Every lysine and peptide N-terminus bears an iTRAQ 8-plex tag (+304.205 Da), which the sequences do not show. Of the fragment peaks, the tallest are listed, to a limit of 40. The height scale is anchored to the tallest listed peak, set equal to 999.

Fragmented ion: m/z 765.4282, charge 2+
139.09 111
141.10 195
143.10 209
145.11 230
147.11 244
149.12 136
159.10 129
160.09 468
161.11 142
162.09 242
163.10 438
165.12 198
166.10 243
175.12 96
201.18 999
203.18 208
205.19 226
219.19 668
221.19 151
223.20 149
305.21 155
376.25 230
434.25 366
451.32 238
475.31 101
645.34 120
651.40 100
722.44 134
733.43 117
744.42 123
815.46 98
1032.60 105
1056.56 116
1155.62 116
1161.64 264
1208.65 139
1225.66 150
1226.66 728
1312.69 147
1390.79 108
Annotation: 305.21 -> cleaved tag, 434.25 -> b1+, 451.32 -> y1+, 651.40 -> y3+, 722.44 -> y4+, 744.42 -> b5-CH4SO+, 815.46 -> b6-CH4SO+, 1032.60 -> y8-CH4SO+
Rank 1: EGM[+15.9949]AVAAEK (90%)
Mods: oxidation on M3; Calculated mass: 1528.8381 Da; Bonds covered: 4 of 8; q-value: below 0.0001

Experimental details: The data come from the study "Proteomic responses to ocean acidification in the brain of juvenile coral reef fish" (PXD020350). Organism of origin: Acanthochromis polyacanthus. Cleavage enzyme: trypsin. Note that the instrument was Q Exactive HF.